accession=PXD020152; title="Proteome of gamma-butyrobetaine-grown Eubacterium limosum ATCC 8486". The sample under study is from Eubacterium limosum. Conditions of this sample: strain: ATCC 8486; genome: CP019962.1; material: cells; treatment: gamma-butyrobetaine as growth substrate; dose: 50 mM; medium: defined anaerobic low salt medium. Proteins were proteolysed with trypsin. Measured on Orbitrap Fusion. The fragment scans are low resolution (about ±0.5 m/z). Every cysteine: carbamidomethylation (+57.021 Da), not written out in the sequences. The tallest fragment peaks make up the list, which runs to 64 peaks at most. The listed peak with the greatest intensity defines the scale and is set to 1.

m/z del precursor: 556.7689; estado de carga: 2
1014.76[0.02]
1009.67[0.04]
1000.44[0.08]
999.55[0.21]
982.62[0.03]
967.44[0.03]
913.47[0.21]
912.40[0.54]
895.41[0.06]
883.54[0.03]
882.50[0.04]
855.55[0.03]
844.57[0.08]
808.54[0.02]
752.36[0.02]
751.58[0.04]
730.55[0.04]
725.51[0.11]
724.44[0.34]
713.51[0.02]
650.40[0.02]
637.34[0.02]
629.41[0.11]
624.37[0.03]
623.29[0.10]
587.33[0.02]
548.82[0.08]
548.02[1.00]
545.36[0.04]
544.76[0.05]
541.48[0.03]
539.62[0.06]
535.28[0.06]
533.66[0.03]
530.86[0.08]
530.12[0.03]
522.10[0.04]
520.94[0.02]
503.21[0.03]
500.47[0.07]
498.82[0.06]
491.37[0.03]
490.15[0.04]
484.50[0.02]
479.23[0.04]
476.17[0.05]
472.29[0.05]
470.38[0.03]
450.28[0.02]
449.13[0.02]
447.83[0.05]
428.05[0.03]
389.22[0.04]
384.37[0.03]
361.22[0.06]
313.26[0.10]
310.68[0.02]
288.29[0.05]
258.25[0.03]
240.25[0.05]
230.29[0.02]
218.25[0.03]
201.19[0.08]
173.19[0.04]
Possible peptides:
#1 ISGMTFEEAK (99%)
Modifications: none | Mass error: +1.2 ppm | Share of listed intensity explained: 62% | Bond coverage: 7 of 9 | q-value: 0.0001 | Protein match: Ribonuclease Y (rny, A0ABT5UV70) | Organism: Eubacterium limosum | Neutral mass: 1111.523 Da | Stretches of unproven order: A9-K10
Peak labels:
  173.19 a2
  201.19 b2
  218.25 y2
  258.25 b3
  361.22 a4
  389.22 b4
  472.29 b5-H2O
  476.17 y4
  548.02 p-H2O++
  623.29 y5
  624.37 y5 isotope
  637.34 b6
  724.44 y6
  725.51 y6 isotope
  912.40 y8
  913.47 y8 isotope
  999.55 y9
  1000.44 y9 isotope